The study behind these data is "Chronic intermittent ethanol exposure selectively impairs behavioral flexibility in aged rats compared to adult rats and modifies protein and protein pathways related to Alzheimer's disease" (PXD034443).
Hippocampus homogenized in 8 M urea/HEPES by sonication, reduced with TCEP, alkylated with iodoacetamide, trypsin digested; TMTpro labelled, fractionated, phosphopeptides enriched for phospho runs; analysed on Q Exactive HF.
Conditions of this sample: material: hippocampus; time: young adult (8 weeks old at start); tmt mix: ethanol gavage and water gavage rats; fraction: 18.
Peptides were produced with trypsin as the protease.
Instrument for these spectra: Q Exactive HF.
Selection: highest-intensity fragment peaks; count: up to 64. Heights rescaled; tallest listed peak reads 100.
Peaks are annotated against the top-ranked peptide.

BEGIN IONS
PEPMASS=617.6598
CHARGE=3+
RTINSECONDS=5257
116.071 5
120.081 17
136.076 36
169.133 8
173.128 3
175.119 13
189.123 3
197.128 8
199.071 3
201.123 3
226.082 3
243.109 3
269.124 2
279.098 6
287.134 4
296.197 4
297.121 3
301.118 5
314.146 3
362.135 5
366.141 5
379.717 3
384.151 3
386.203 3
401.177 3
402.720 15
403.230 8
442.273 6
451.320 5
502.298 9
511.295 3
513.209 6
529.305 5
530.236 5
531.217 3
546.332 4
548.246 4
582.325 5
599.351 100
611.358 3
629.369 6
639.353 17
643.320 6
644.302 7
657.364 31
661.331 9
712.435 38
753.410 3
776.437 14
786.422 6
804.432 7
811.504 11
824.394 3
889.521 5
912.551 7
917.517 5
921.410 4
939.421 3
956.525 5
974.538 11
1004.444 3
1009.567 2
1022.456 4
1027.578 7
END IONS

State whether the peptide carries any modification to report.
Modifications to report: none.

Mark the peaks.
* 175.12 = y1 +R
* 403.23 = y3 +VE
* 502.30 = y4 +V
* 599.35 = y5 +P
* 712.44 = y6 +L
* 811.50 = y7 +V
* 912.55 = y8 +T
* 1027.58 = y9 +D
* 243.11 = b2 +QN
* 314.15 = b3 +A
* 401.18 = b4 +S
* 548.25 = b5 +F
* 661.33 = b6 +L
* 824.39 = b7 +Y
* 939.42 = b8 +D
* 287.13 = y2-NH3
* 386.20 = y3-NH3
* 582.33 = y5-NH3
* 1009.57 = y9-H2O
* 226.08 = b2-NH3
* 297.12 = b3-NH3
* 384.15 = b4-NH3
* 530.24 = b5-H2O
* 531.22 = b5-NH3
* 643.32 = b6-H2O
* 644.30 = b6-NH3
* 921.41 = b8-H2O
* 1022.46 = b9-H2O
* 169.13 = internal-PV-CO
* 173.13 = internal-TV-CO
* 197.13 = internal-PV
* 201.12 = internal-TV
* 279.10 = internal-YD
* 296.20 = internal-PVV
* 120.08 = Imm-F
* 136.08 = Imm-Y

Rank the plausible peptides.
1) QNASFLYDTVLPVVER | 0.99

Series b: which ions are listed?
b2, b3, b4, b5, b6, b7 and b8.

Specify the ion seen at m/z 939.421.
Assignment for m/z 939.421: b8, i.e. the first 8 residues (QNASFLYD), charge 1+.

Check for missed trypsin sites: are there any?
Missed cleavages: none.